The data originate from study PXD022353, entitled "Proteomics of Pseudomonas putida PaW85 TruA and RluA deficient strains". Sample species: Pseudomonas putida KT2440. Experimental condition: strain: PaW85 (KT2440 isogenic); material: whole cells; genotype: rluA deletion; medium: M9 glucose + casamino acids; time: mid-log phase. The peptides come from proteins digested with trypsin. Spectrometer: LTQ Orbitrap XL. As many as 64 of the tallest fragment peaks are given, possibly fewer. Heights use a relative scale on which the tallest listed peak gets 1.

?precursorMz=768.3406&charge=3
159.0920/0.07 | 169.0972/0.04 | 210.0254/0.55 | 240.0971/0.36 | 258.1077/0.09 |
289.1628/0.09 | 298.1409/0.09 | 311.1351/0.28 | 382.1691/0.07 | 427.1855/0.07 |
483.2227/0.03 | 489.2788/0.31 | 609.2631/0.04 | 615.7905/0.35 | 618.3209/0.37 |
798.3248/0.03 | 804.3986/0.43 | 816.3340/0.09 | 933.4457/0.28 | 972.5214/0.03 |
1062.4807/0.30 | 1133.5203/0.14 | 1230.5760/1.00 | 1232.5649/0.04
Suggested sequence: EQATAEGEEQPAEEWETVNR, probability 0.70 / EQAATEGEEQPAEEWETVNR, probability 0.20
Fragment ions, taking the likeliest candidate: 159.0920 = imm(W) | 169.0972 = internal PA | 240.0971 = b2-H2O | 258.1077 = b2 | 289.1628 = y2 | 298.1409 = internal PAE | 311.1351 = b3-H2O | 483.2227 = b5-H2O | 489.2788 = y4 | 615.7905 = y10^2 | 618.3209 = y5 | 798.3248 = b8-H2O | 804.3986 = y6 | 816.3340 = b8 | 933.4457 = y7 | 1062.4807 = y8 | 1133.5203 = y9 | 1230.5760 = y10